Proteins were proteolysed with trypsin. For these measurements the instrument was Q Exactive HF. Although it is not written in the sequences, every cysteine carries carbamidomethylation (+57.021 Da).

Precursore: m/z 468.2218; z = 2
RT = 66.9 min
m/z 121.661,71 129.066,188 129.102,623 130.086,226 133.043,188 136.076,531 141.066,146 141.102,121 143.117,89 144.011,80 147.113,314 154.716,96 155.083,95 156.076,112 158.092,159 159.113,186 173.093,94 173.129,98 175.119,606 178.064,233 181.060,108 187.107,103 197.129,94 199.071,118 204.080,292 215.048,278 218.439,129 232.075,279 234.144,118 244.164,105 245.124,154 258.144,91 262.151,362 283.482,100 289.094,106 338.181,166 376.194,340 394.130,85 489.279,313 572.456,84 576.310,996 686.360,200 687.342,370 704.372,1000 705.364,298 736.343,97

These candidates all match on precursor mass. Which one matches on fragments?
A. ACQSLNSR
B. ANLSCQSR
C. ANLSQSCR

ACQSLNSR (A).

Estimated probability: 0.99
Assignments:
- 133.043: Imm-C(cam)
- 158.092: y1-NH3
- 175.119: y1
- 204.080: a2
- 232.075: b2
- 245.124: y2-NH3
- 262.151: y2
- 376.194: y3
- 489.279: y4
- 576.310: y5
- 686.360: y6-H2O
- 687.342: y6-NH3
- 704.372: y6